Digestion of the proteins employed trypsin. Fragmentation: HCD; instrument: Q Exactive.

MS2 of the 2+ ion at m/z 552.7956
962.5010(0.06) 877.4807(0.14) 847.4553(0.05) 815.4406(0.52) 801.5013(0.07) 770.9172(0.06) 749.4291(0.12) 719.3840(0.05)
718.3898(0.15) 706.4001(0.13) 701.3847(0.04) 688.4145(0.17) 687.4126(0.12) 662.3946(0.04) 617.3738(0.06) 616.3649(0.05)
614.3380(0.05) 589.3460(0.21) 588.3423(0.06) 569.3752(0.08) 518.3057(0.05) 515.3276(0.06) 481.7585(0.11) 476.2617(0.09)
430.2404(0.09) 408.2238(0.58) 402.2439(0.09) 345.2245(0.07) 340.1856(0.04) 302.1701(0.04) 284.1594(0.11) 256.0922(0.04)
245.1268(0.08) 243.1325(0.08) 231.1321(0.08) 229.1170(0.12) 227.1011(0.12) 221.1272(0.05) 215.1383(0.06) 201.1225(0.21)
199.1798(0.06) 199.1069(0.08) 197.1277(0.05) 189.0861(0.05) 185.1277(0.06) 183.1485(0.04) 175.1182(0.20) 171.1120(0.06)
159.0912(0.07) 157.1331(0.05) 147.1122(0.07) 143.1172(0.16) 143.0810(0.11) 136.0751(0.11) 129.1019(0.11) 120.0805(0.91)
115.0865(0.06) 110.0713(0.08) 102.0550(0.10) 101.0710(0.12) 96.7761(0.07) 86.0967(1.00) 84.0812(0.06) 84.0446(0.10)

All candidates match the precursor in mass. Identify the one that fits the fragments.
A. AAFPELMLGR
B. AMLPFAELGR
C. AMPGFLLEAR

Option: A; peptide: AAFPELMLGR. Count the b and y ions that match: 10 for A, 2 for B and 1 for C.

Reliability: high
Interpreted peaks: 175.1182 (y1), 345.2245 (y3), 476.2617 (y4), 589.3460 (y5), 718.3898 (y6), 815.4406 (y7), 408.2238 (y7²⁺), 962.5010 (y8), 481.7585 (y8²⁺), 143.0810 (b2), 115.0865 (a2), 143.1172 (int. LG-CO), 171.1120 (int. LG), 199.1069 (int. PE-CO), 215.1383 (int. EL-CO), 227.1011 (int. PE), 243.1325 (int. EL), 245.1268 (int. FP), 340.1856 (int. PEL), 84.0446 (Imm-E-H2O), 86.0967 (Imm-L/I), 102.0550 (Imm-E), 120.0805 (Imm-F)